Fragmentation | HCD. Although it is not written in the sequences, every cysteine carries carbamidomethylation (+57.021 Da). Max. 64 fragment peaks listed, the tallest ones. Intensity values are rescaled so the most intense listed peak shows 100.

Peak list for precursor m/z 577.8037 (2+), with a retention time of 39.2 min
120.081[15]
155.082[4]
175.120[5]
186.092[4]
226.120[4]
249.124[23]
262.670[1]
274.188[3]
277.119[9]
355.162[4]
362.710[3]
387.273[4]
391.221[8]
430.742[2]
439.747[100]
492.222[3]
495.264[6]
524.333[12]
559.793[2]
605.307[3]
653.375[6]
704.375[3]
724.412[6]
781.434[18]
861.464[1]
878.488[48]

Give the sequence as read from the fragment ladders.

Precursor m/z 577.8037 at 2+ works out to 1153.593 Da neutral mass.

The y ladder begins at 19.018 (water plus a proton) and is read from the C-terminus:
y1 175.120: +156.102 = R
y2 274.188: +99.068 = V
y3 387.273: +113.085 = L/I
y4 524.333: +137.060 = H
y5 653.375: +129.042 = E
y6 724.412: +71.037 = A
y7 781.434: +57.022 = G
y8 878.488: +97.054 = P
From the final y ion to the whole peptide (MH+): 276.11 = a mass that would fit E + F

These singly charged ions give only part of the sequence: [gap 276.11]PGAEHLVR. Each L may be isoleucine.

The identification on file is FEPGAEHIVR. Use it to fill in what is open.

Gap 276.11 -> FE (276.111)
The whole peptide comes to 1153.588 Da, against 1153.593 measured.

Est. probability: 0.99
Labelled peaks: 120.08 imm F; 155.08 internal PG; 175.12 y1+; 226.12 internal PGA; 249.12 a2+; 274.19 y2+; 277.12 b2+; 355.16 internal EPGA; 362.71 y6++; 387.27 y3+; 391.22 y7++; 430.74 y8-H2O++; 439.75 y8++; 492.22 internal PGAEH; 495.26 y9-H2O++; 524.33 y4+; 605.31 internal PGAEHI; 653.38 y5+; 724.41 y6+; 781.43 y7+; 861.46 y8-NH3+; 878.49 y8+